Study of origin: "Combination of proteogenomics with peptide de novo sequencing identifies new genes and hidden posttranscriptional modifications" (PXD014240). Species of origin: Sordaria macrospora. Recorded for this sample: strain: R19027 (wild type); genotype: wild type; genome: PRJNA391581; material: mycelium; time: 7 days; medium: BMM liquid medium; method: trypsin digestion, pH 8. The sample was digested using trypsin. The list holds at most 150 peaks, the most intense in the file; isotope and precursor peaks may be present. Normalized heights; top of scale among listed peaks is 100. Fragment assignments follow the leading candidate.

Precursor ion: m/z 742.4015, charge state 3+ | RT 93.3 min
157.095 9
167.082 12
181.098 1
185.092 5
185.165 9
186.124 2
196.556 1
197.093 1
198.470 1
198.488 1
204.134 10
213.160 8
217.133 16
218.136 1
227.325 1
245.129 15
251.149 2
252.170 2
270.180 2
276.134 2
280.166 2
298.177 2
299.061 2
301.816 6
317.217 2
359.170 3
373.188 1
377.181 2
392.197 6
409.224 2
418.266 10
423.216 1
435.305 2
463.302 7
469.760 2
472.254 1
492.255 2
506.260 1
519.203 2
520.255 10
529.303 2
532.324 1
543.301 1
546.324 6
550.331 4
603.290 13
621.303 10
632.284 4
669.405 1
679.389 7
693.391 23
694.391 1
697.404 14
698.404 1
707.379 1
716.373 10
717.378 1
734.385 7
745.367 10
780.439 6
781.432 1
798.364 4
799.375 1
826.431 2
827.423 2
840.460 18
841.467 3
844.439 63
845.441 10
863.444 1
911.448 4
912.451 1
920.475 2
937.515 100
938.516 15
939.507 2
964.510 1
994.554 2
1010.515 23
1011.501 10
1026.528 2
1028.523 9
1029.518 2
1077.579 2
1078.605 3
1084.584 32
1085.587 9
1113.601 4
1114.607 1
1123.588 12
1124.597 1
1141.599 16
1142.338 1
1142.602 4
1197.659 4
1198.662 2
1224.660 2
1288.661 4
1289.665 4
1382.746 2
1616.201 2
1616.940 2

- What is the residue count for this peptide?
  19 residues.

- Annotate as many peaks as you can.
  204.134 (y2 +GK); 317.217 (y3 +I); 418.266 (y4 +T); 546.324 (y5 +Q); 693.391 (y6 +F); 840.460 (y7 +F); 937.515 (y8 +P); 1084.584 (y9 +F); 1197.659 (y10 +I); 213.160 (b2 +VL); 463.302 (b4 +LH); 550.331 (b5 +S); 697.404 (b6 +F); 844.439 (b7 +M[Oxidation]); 1028.523 (b9 +PS); 1141.599 (b10 +I); 1288.661 (b11 +F); 186.124 (y2-H2O); 529.303 (y5-NH3); 920.475 (y8-NH3); 532.324 (b5-H2O); 679.389 (b6-H2O); 780.439 (b7-CH4SO); 826.431 (b7-H2O); 1010.515 (b9-H2O); 1123.588 (b10-H2O); 185.165 (a2); 435.305 (a4); 669.405 (a6); 157.095 (int. PS-CO); 167.082 (int. PS-H2O); 185.092 (int. PS); 217.133 (int. FP-CO); 245.129 (int. FP); 251.149 (int. LH); 276.134 (int. FQ); 280.166 (int. PSI-H2O); 298.177 (int. PSI); 359.170 (int. FQT-H2O); 377.181 (int. FQT); 392.197 (int. FPF); 519.203 (int. HSFM[Oxidation]); 520.255 (int. PFFQ); 621.303 (int. PFFQT); 734.385 (int. PFFQTI); 218.136 (int. FP-CO 13C); 694.391 (y6 13C); 698.404 (b6 13C); 841.467 (y7 13C); 845.441 (b7 13C); 938.516 (y8 13C); 1029.518 (b9 13C); 1085.587 (y9 13C); 1124.597 (b10-H2O 13C); 1142.602 (b10 13C); 1198.662 (y10 13C); 1289.665 (b11 13C)

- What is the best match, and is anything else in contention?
  VLLHSFM[Oxidation]PSIFPFFQTIGK
Match confidence: 0.99
Next best: n/a

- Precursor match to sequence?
  Calculated m/z 742.3991 implies an error of +3.2 ppm.

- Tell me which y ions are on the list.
  y2, y3, y4, y5, y6, y7, y8, y9 and y10.

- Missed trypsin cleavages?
  None were missed.

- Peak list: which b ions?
  b2, b4, b5, b6, b7, b9, b10 and b11.